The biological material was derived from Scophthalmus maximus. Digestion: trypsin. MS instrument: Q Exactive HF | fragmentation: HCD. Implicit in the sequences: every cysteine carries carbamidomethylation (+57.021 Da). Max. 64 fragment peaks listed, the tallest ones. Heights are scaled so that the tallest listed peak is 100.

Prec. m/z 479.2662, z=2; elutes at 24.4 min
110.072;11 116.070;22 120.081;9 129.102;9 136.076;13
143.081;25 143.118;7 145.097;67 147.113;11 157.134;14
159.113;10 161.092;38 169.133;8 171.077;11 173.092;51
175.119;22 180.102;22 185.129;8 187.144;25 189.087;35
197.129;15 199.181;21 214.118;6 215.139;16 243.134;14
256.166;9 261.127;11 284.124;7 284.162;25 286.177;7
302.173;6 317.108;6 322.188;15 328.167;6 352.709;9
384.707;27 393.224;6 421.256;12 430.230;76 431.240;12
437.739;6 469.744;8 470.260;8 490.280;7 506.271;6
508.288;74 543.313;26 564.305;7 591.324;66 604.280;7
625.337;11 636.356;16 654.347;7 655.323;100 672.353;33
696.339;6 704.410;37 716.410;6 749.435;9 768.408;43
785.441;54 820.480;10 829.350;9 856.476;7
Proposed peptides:
#1 TALEIPGEK - 0.99
Mods: none | Calculated monoisotopic mass: 956.5179 Da | Precursor error: -0.0 ppm | Intensity explained: 39% | Bond coverage: 6 of 8 | Measured neutral mass: 956.518 Da
Marked peaks:
147.11,y1
430.23,y4
543.31,y5
672.35,y6
785.44,y7
393.22,y7(2+)
856.48,y8
173.09,b2
286.18,b3
129.10,y1-H2O
654.35,y6-H2O
328.17,y6-NH3(2+)
768.41,y7-NH3
384.71,y7-NH3(2+)
145.10,a2
470.26,parent-H2O(2+)
157.13,int. AL-CO
185.13,int. AL
215.14,int. LE-CO
243.13,int. LE
284.12,int. PGE
Likely co-fragmented peptide: STIM[Oxidation]SVFR, charge 2, m/z 478.75; its peaks: y1 175.12, b2 189.09, b3 302.17, y2 322.19, y3 421.26, y4 508.29, y5 655.32